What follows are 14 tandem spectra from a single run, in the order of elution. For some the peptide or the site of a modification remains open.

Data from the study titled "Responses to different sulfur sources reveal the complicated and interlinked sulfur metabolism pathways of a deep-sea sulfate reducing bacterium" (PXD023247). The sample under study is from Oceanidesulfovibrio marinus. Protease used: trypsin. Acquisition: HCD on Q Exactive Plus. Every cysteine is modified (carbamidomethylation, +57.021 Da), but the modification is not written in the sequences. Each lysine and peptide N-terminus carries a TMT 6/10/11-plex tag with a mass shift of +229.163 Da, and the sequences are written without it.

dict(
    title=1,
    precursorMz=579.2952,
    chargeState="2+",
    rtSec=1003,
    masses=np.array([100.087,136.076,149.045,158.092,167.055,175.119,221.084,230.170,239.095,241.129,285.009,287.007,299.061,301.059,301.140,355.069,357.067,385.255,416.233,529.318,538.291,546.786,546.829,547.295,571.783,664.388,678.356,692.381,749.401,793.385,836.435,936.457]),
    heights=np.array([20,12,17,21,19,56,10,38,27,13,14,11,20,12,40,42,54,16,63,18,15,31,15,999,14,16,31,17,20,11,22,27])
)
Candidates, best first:
- ADLYGSM[Oxidation]R (prob. 0.90)
PTMs: oxidation on M7
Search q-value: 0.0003
Precursor neutral mass: 1156.576 Da
Order taken from the database: A1-D2
Marked peaks: 547.295 -> p-CH4SO(2+); 416.233 -> b2; 175.119 -> y1; 230.170 -> tag ion; 678.356 -> y6-CH4SO; 836.435 -> b6; 158.092 -> y1-NH3; 749.401 -> b5; 529.318 -> b3; 692.381 -> b4; 664.388 -> a4; 136.076 -> imm Y; 793.385 -> y7-CH4SO

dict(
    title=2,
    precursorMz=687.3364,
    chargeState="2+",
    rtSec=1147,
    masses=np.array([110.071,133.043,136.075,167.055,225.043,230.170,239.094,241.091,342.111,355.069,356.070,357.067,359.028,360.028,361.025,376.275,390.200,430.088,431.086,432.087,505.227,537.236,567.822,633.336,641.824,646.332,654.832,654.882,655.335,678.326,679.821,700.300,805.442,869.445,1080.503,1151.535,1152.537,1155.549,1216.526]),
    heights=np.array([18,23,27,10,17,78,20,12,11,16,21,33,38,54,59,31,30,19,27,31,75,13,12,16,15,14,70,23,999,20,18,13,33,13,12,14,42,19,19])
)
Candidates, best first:
- CDGM[Oxidation]ASMK (prob. 0.45)
- CDGMASM[Oxidation]K (prob. 0.45)
Precursor neutral mass: 1372.658 Da
Marked peaks, taking the likeliest candidate: 655.335 -> p-CH4SO(2+); 230.170 -> tag ion; 505.227 -> b2; 805.442 -> y6-CH4SO; 376.275 -> y1; 390.200 -> b1; 133.043 -> imm C(cam); 678.326 -> p-H2O(2+); 869.445 -> y6

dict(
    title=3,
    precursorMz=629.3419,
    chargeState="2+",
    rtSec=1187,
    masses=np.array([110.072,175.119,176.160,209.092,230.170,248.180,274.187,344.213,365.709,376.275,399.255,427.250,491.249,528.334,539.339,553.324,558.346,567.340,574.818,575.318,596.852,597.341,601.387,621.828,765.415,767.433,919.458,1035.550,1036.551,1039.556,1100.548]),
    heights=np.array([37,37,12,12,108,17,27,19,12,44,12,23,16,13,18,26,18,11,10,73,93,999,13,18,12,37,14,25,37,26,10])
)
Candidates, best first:
- GGM[Oxidation]PMYK (prob. 0.90)
PTMs: oxidation on M3
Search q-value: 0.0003
Precursor neutral mass: 1256.669 Da
Order taken from the database: G1-G2, P4-M5
Marked peaks: 597.341 -> p-CH4SO(2+); 230.170 -> tag ion; 376.275 -> y1; 767.433 -> y4; 427.250 -> b3-CH4SO; 344.213 -> b2; 539.339 -> y2; 491.249 -> b3

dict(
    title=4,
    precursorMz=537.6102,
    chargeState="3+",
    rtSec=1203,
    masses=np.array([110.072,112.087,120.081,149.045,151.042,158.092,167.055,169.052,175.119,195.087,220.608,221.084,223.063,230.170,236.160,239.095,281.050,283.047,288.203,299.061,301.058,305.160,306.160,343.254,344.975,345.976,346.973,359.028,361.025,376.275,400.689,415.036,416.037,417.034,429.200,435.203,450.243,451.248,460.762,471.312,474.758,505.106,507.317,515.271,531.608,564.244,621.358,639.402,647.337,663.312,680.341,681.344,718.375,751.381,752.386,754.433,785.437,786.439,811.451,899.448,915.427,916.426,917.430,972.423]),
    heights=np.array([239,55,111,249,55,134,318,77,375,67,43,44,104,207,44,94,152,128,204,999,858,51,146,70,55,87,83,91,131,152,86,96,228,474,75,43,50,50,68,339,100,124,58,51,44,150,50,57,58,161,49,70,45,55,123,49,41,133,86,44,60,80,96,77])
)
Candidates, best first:
- LQPADGHVEEMR (prob. 0.99)
PTMs: only the fixed ones
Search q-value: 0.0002
Precursor neutral mass: 1609.809 Da
Order taken from the database: P3-A4
Marked peaks: 175.119 -> y1; 471.312 -> b2; 110.072 -> imm H; 230.170 -> tag ion; 663.312 -> y5; 564.244 -> y4; 306.160 -> y2; 158.092 -> y1-NH3; 474.758 -> b7(2+); 811.451 -> b6; 400.689 -> y6(2+); 972.423 -> y8; 429.200 -> y7(2+); 343.254 -> b1; 639.402 -> b4; 112.087 -> imm R-NH3; 754.433 -> b5; 531.608 -> p-H2O(3+); 435.203 -> y3

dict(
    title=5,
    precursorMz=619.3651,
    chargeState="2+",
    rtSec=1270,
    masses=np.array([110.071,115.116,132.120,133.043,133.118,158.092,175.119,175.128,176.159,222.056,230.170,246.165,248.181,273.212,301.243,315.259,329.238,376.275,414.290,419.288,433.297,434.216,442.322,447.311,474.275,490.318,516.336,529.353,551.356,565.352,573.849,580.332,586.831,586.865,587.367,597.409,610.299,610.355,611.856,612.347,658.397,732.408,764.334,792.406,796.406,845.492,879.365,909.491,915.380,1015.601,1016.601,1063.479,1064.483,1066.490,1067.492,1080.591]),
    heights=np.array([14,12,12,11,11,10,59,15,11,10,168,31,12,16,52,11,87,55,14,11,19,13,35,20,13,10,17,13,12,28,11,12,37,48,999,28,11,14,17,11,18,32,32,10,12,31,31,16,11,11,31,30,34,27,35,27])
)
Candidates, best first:
- VISEGM[Oxidation]K (prob. 0.90)
PTMs: oxidation on M6
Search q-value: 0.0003
Precursor neutral mass: 1236.716 Da
Order taken from the database: G5-M6
Marked peaks: 587.367 -> p-CH4SO(2+); 230.170 -> tag ion; 329.238 -> b1; 376.275 -> y1; 301.243 -> a1; 442.322 -> b2; 732.408 -> y5-CH4SO; 845.492 -> y6-CH4SO; 658.397 -> b4; 516.336 -> y3-CH4SO; 909.491 -> y6; 610.355 -> p-H2O(2+); 529.353 -> b3; 796.406 -> y5; 580.332 -> y3

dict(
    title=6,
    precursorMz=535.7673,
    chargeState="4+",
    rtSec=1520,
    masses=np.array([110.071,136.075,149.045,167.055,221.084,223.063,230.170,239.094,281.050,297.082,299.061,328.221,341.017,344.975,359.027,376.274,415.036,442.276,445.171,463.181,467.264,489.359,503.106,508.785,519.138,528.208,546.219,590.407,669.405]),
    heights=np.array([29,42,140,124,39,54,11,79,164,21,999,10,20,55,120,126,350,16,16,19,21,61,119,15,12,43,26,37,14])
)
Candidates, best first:
- M[Oxidation]SGVGHDFEHEGGIGLPR (prob. 0.60)
- anything else (prob. 0.40)
Precursor neutral mass: 2139.040 Da
Marked peaks: 110.071 -> imm H; 442.276 -> y4; 669.405 -> y7; 230.170 -> tag ion

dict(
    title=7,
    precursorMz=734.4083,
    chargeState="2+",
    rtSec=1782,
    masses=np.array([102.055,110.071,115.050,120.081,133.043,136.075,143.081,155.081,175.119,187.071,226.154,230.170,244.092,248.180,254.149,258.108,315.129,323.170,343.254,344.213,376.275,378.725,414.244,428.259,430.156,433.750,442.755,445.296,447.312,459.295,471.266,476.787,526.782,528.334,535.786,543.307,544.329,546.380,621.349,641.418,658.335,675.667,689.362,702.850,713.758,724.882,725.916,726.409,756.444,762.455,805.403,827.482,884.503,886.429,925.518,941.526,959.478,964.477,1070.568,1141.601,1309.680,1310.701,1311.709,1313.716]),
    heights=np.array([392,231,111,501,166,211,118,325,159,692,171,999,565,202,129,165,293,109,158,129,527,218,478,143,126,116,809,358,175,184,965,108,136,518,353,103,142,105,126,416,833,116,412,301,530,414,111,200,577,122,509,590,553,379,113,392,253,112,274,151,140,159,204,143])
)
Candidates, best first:
- LYDEVENK (prob. 0.90)
PTMs: only the fixed ones
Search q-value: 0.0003
Precursor neutral mass: 1466.802 Da
Order taken from the database: Y2-D3, E4-N7
Marked peaks: 230.170 -> tag ion; 376.275 -> y1; 102.055 -> imm E; 136.075 -> imm Y; 343.254 -> b1; 621.349 -> b3

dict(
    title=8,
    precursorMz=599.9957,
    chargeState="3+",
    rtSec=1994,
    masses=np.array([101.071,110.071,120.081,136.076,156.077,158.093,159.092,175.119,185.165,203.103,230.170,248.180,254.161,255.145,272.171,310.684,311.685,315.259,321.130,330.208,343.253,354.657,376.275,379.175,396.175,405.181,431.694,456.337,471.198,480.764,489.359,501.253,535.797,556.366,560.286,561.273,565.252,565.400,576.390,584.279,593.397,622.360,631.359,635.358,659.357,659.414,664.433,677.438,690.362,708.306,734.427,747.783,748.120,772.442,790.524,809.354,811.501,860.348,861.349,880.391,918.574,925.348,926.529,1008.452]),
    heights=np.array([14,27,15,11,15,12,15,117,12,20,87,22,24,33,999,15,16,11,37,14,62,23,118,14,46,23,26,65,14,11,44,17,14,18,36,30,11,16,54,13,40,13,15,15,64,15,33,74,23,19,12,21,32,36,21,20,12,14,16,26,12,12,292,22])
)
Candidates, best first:
- DTDM[Oxidation]TAQLTSIK (prob. 0.90)
PTMs: oxidation on M4
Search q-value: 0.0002
Precursor neutral mass: 1796.965 Da
Order taken from the database: D1-D3
Marked peaks: 376.275 -> y1; 230.170 -> tag ion; 677.438 -> y4; 576.390 -> y3; 489.359 -> y2; 561.273 -> b3; 880.391 -> b6; 1008.452 -> b7; 790.524 -> y5; 809.354 -> b5; 708.306 -> b4; 101.071 -> imm Q; 918.574 -> y6
Likely also present: EGGSVIVEDDWGM[Oxidation]R [z=3] - 175.119 -> y1; 379.175 -> y3; 560.286 -> b4; 565.252 -> y4; 659.357 -> b5; 772.442 -> b6

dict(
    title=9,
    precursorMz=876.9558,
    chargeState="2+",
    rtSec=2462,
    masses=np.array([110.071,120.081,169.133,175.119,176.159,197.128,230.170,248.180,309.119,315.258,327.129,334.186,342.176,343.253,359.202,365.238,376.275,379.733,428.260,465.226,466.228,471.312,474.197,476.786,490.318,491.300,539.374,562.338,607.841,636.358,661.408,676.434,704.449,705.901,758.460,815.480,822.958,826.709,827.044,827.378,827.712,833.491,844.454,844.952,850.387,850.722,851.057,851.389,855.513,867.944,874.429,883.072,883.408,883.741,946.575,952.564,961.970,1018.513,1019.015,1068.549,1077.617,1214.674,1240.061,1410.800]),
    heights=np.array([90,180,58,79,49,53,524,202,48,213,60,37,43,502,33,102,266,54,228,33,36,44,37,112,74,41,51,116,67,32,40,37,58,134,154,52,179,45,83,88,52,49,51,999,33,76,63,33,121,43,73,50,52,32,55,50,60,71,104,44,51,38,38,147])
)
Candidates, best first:
- IQAGCDIFLM[Oxidation]PSR (prob. 0.90)
PTMs: oxidation on M10
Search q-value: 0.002
Precursor neutral mass: 1751.897 Da
Order taken from the database: A3-D6, I7-M10, P11-S12
Marked peaks: 844.952 -> p-CH4SO(2+); 230.170 -> tag ion; 343.253 -> b1; 315.258 -> a1; 120.081 -> imm F; 175.119 -> y1; 874.429 -> b6; 815.480 -> y7-CH4SO; 471.312 -> b2; 867.944 -> p-H2O(2+); 342.176 -> y3-NH3; 359.202 -> y3
Likely also present: IPVHMIETINK [z=2] - 376.275 -> y1; 490.318 -> y2; 539.374 -> b3; 676.434 -> b4; 704.449 -> y4; 833.491 -> y5; 946.575 -> y6; 1077.617 -> y7; 1214.674 -> y8; 1410.800 -> y10

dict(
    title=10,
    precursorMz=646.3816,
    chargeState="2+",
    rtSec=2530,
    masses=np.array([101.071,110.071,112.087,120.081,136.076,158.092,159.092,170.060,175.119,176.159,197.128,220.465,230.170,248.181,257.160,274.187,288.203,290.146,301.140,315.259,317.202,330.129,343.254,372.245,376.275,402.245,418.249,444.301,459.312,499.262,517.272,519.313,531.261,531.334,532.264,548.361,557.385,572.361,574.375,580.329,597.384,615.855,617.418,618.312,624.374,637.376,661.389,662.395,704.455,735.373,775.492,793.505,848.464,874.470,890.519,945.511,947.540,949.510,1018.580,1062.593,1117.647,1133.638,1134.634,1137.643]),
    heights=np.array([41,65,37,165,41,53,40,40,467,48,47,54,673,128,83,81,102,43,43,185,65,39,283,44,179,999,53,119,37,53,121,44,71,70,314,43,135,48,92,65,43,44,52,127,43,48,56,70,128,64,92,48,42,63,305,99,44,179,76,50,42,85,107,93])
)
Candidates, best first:
- ITIFADGAVR (prob. 0.99)
PTMs: only the fixed ones
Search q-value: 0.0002
Precursor neutral mass: 1290.749 Da
Order taken from the database: none
Marked peaks: 402.245 -> y4; 230.170 -> tag ion; 175.119 -> y1; 890.519 -> b6; 343.254 -> b1; 315.259 -> a1; 949.510 -> y9; 120.081 -> imm F; 557.385 -> b3; 704.455 -> b4; 517.272 -> y5; 444.301 -> b2; 775.492 -> b5; 257.160 -> y2-NH3; 274.187 -> y2; 1018.580 -> b8; 735.373 -> y7; 499.262 -> y5-H2O; 158.092 -> y1-NH3; 637.376 -> p-H2O(2+); 947.540 -> b7; 1117.647 -> b9; 848.464 -> y8; 112.087 -> imm R-NH3

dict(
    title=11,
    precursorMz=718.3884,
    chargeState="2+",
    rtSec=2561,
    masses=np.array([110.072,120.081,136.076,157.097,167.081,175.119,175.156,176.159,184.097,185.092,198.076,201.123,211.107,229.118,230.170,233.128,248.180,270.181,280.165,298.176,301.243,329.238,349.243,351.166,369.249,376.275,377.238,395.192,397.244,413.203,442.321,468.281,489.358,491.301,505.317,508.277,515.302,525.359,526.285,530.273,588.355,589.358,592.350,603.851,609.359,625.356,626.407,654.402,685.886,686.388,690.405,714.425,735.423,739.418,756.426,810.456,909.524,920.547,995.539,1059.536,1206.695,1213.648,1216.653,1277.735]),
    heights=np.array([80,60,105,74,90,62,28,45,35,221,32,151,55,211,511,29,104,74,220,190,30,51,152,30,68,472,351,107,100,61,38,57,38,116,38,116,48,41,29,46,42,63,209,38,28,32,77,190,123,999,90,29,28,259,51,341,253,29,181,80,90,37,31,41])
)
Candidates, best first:
- FPYFM[Oxidation]EK (prob. 0.95)
PTMs: oxidation on M5
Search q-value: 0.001
Precursor neutral mass: 1434.762 Da
Order taken from the database: P2-M5
Marked peaks: 686.388 -> p-CH4SO(2+); 230.170 -> tag ion; 376.275 -> y1; 377.238 -> b1; 995.539 -> y6-CH4SO; 349.243 -> a1; 136.076 -> imm Y; 1059.536 -> y6; 120.081 -> imm F; 530.273 -> y6(2+); 588.355 -> y3-CH4SO; 505.317 -> y2; 609.359 -> a3; 735.423 -> y4-CH4SO

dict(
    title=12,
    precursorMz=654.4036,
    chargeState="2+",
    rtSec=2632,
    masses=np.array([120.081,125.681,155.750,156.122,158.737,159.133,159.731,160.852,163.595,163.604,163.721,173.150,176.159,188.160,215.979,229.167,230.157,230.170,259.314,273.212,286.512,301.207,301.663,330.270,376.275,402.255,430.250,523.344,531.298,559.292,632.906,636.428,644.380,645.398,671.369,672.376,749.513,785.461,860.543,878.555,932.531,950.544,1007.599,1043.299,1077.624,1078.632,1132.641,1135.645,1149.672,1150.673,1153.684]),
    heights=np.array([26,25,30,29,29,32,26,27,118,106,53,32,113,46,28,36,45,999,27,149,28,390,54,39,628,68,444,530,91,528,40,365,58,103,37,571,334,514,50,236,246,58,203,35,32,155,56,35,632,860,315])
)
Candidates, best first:
- AEELLFK (prob. 0.99)
PTMs: only the fixed ones
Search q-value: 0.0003
Precursor neutral mass: 1306.793 Da
Order taken from the database: none
Marked peaks: 230.170 -> tag ion; 376.275 -> y1; 672.376 -> b4; 523.344 -> y2; 559.292 -> b3; 785.461 -> b5; 430.250 -> b2; 301.207 -> b1; 636.428 -> y3; 749.513 -> y4; 932.531 -> b6; 878.555 -> y5; 1007.599 -> y6; 273.212 -> a1; 645.398 -> p-H2O(2+); 531.298 -> a3; 402.255 -> a2; 644.380 -> a4; 860.543 -> y5-H2O; 120.081 -> imm F

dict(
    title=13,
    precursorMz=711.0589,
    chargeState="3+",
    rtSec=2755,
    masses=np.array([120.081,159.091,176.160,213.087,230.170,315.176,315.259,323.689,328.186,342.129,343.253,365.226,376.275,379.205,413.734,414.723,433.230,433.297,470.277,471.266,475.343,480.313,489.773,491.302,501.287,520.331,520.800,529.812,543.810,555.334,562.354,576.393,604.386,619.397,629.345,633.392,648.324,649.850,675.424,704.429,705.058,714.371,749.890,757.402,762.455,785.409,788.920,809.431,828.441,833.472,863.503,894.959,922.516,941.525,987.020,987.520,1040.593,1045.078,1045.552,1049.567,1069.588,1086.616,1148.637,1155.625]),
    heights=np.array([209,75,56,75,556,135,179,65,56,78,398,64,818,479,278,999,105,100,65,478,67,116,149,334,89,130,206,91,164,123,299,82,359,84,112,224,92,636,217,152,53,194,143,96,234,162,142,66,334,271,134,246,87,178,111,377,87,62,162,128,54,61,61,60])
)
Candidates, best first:
- LPDRDLFPDEAAWK (prob. 0.99)
PTMs: only the fixed ones
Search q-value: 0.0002
Precursor neutral mass: 2130.155 Da
Order taken from the database: P2-D3, R4-D5, P8-D9
Marked peaks: 376.275 -> y1; 649.850 -> b9(2+); 230.170 -> tag ion; 343.253 -> b1; 562.354 -> y2; 413.734 -> b5(2+); 833.472 -> y5; 894.959 -> y13(2+); 633.392 -> y3; 120.081 -> imm F; 714.371 -> b10(2+); 315.259 -> a1; 543.810 -> b7(2+); 785.409 -> b12(2+); 1045.552 -> y7; 704.429 -> y4; 749.890 -> b11(2+); 788.920 -> y11(2+); 555.334 -> b3; 922.516 -> b6-NH3; 342.129 -> int(PDE); 159.091 -> imm W; 213.087 -> int(PD); 809.431 -> b5-NH3; 470.277 -> b6(2+); 1086.616 -> b7; 1069.588 -> b7-NH3; 705.058 -> p-H2O(3+)

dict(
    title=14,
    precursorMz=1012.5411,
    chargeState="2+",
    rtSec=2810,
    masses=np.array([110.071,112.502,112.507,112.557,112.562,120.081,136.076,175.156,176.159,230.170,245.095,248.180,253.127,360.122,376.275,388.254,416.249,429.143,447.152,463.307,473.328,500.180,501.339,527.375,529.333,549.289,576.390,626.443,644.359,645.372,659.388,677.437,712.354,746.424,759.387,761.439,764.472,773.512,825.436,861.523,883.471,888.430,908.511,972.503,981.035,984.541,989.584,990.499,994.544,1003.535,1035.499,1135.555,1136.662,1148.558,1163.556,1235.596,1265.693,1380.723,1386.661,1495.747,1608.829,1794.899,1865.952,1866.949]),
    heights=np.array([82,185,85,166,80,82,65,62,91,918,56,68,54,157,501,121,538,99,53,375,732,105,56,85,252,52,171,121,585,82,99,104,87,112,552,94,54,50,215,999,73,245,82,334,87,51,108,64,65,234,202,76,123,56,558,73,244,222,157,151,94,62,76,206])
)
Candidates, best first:
- WIDDEFQPSTLSK (prob. 0.99)
PTMs: only the fixed ones
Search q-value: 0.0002
Precursor neutral mass: 2023.068 Da
Order taken from the database: none
Marked peaks: 861.523 -> y6; 230.170 -> tag ion; 644.359 -> b3; 1163.556 -> b7; 759.387 -> b4; 416.249 -> b1; 376.275 -> y1; 463.307 -> y2; 529.333 -> b2; 888.430 -> b5; 1265.693 -> y9; 1003.535 -> p-H2O(2+); 1380.723 -> y10; 1035.499 -> b6; 576.390 -> y3; 1495.747 -> y11; 388.254 -> a1; 989.584 -> y7; 677.437 -> y4; 1608.829 -> y12; 120.081 -> imm F; 1135.555 -> a7; 501.339 -> a2; 764.472 -> y5